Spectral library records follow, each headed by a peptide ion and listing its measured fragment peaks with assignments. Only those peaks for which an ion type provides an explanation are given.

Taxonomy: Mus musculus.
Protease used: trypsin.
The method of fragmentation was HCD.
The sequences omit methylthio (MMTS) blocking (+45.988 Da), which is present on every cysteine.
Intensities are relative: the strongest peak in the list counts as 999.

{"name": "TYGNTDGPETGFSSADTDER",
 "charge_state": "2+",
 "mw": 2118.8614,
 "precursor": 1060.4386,
 "ms2": [[172.072,80,"internal GN"],[175.119,170,"y1"],[216.098,66,"internal NT"],[227.102,91,"internal PE"],[237.123,682,"a2"],[265.119,234,"b2"],[273.119,113,"internal GNT"],[304.129,99,"b3-18"],[304.161,946,"y2"],[322.140,79,"b3"],[388.148,88,"internal GNTD"],[436.182,122,"b4"],[520.237,452,"y4"],[634.245,81,"b6-18"],[635.264,179,"y5"],[688.292,62,"y6-18"],[697.298,77,"y13-18(2+)"],[706.301,229,"y6"],[793.332,264,"y7"],[880.364,571,"y8"],[918.348,41,"b9-17"],[1027.432,276,"y9"],[1084.453,960,"y10"],[1167.495,66,"y11-18"],[1185.501,713,"y11"],[1296.533,85,"y12-18"],[1314.540,85,"y12"],[1315.544,101,"y12 iso1"],[1411.595,659,"y13"],[1450.597,85,"y14-18"],[1468.615,999,"y14"],[1565.633,43,"y15-18"],[1566.631,100,"y15-17"],[1583.643,375,"y15"],[1684.686,201,"y16"]]}
Reliability: 99%

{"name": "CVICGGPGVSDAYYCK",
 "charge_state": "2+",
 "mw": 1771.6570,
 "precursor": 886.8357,
 "ms2": [[147.113,96,"y1"],[221.078,857,"a2"],[249.073,999,"b2"],[296.110,231,"y2"],[362.157,213,"b3"],[437.166,67,"internal SDAY"],[456.209,92,"internal PGVSD"],[459.173,256,"y3"],[489.193,66,"y8-17(2+)"],[574.741,161,"y10(2+)"],[622.236,203,"y4"],[693.273,294,"y5"],[808.299,123,"y6"],[895.332,575,"y7"],[994.398,76,"y8"],[1051.419,144,"y9"],[1148.475,545,"y10"],[1205.494,246,"y11"],[1262.516,450,"y12"],[1411.514,558,"y13"],[1524.599,79,"y14"],[1525.602,95,"y14 iso1"]]}
Reliability: 99%

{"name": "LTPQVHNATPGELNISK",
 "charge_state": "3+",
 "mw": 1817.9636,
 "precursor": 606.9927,
 "ms2": [[127.086,93,"internal PG-28"],[129.102,155,"y1-18"],[147.113,194,"y1"],[155.081,101,"internal PG"],[187.144,790,"a2"],[215.138,591,"b2"],[226.118,175,"internal PQ"],[234.144,194,"y2"],[429.240,517,"y8(2+)"],[462.245,103,"internal PQVH"],[574.354,93,"y5"],[624.333,106,"internal PGELNI"],[647.323,132,"internal PQVHNA"],[760.421,181,"y7"],[794.411,115,"y15-17(2+)"],[802.921,722,"y15(2+)"],[857.471,999,"y8"],[958.520,146,"y9"],[1143.594,110,"y11"],[1280.653,117,"y12"]]}
Reliability: 99%

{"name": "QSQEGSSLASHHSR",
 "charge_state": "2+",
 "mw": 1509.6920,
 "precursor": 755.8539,
 "ms2": [[175.119,40,"y1"],[198.087,52,"b2-18"],[216.098,54,"b2"],[258.108,44,"internal QE"],[262.151,115,"y2"],[326.146,52,"b3-18"],[327.130,83,"b3-17"],[344.156,35,"b3"],[399.210,175,"y3"],[455.188,35,"b4-18"],[456.172,39,"b4-17"],[513.194,53,"b5-17"],[519.759,46,"y10(2+)"],[536.269,102,"y4"],[584.278,30,"y11(2+)"],[623.301,177,"y5"],[639.303,48,"y12-18(2+)"],[639.796,109,"y12-17(2+)"],[648.308,36,"y12(2+)"],[691.824,93,"y13(2+)"],[694.338,212,"y6"],[746.847,616,"p-18(2+)"],[747.343,999,"p-17(2+)"],[807.421,100,"y7"],[894.454,156,"y8"],[981.486,118,"y9"],[1038.507,354,"y10"],[1167.550,226,"y11"],[1278.575,31,"y12-17"],[1295.607,91,"y12"],[1382.641,30,"y13"]]}
Reliability: 99%

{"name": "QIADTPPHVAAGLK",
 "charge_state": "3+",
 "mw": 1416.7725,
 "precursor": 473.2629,
 "ms2": [[70.066,398,"immonium P"],[84.045,73,"immonium Q-17"],[84.081,92,"immonium K-17"],[86.097,999,"immonium L/I"],[110.072,188,"immonium H"],[129.066,93,"internal AG"],[129.102,137,"y1-18"],[130.086,118,"y1-17"],[147.113,162,"y1"],[157.134,58,"internal IA-28"],[171.113,60,"internal VA"],[185.128,75,"internal IA"],[187.071,65,"internal AD"],[214.155,168,"a2"],[235.119,164,"internal PH"],[348.213,121,"y7(2+)"],[396.740,131,"y8(2+)"],[410.204,66,"b4-18"],[421.711,91,"b8-18(2+)"],[445.266,418,"y9(2+)"],[459.297,69,"y5"],[467.262,60,"p-18(3+)"],[495.790,60,"y10(2+)"],[558.361,111,"y6"],[792.471,113,"y8"]]}
Reliability: 99%

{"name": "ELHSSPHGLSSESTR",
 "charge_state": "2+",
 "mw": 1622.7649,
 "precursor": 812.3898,
 "ms2": [[175.119,39,"y1"],[225.098,89,"internal HS"],[362.181,119,"b3-18"],[363.200,40,"y3"],[380.193,369,"b3"],[449.213,91,"b4-18"],[467.224,181,"b4"],[487.239,40,"y9(2+)"],[526.261,36,"a5"],[535.765,70,"y10(2+)"],[536.245,191,"b5-18"],[554.256,109,"b5"],[579.274,35,"y5"],[622.795,88,"y12(2+)"],[666.307,185,"y6"],[682.321,124,"y13-18(2+)"],[691.326,480,"y13(2+)"],[747.868,113,"y14(2+)"],[779.385,77,"y7"],[803.384,704,"p-18(2+)"],[836.409,224,"y8"],[958.471,33,"b9"],[973.471,116,"y9"],[1070.521,999,"y10"],[1157.554,481,"y11"],[1244.585,558,"y12"],[1381.643,35,"y13"]]}
Reliability: 99%